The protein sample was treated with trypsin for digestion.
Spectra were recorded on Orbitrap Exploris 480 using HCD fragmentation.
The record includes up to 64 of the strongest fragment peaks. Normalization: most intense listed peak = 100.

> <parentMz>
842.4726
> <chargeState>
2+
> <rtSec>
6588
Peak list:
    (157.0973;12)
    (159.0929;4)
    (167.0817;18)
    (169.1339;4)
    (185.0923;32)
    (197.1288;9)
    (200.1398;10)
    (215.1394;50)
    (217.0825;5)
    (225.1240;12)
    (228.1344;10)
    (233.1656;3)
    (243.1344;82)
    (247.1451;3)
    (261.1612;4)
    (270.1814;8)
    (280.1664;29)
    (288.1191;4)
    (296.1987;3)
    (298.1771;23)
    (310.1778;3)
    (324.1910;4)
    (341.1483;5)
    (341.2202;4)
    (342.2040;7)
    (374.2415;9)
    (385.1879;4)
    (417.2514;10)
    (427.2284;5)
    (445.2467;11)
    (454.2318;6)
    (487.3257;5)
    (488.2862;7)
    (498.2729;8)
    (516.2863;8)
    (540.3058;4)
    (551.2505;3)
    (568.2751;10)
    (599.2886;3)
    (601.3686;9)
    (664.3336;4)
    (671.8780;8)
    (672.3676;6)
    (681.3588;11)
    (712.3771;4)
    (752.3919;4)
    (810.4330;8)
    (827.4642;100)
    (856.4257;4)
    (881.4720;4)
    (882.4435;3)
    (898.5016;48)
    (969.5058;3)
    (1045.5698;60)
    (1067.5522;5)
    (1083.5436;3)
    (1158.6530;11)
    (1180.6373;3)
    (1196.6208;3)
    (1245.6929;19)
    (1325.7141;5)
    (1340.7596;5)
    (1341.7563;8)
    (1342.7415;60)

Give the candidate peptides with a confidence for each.
ELVPSIFAPENLNIK 99%

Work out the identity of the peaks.
| m/z | ion |
|---|---|
| 827.4642 | y7 |
| 243.1344 | b2 |
| 1342.7415 | y12 |
| 1045.5698 | y9 |
| 215.1394 | a2 |
| 898.5016 | y8 |
| 185.0923 | internal PS |
| 280.1664 | internal PSI-H2O |
| 298.1771 | internal PSI |
| 1245.6929 | y11 |
| 167.0817 | internal PS-H2O |
| 157.0973 | internal PS-CO |
| 225.1240 | b2-H2O |
| 681.3588 | internal PENLNI |
| 1158.6530 | y10 |
| 445.2467 | internal PSIF |
| 228.1344 | internal NL |
| 200.1398 | internal NL-CO |
| 568.2751 | internal PENLN |
| 374.2415 | y3 |
| 601.3686 | y5 |
| 197.1288 | internal VP |
| 810.4330 | y7-NH3 |
| 516.2863 | internal PSIFA |
| 671.8780 | y12 2+ |
| 342.2040 | b3 |
| 454.2318 | internal PENL |
| 487.3257 | y4 |
| 341.1483 | internal PEN |
| 1325.7141 | y12-NH3 |
| 261.1612 | internal IF |
| 881.4720 | y8-NH3 |
| 324.1910 | b3-H2O |
| 341.2202 | internal LNI |
| 169.1339 | internal VP-CO |
| 233.1656 | internal IF-CO |

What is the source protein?
GB1/RHD3-type G domain-containing protein (101737960, A0A8R2ANI8), residues 275 to 289.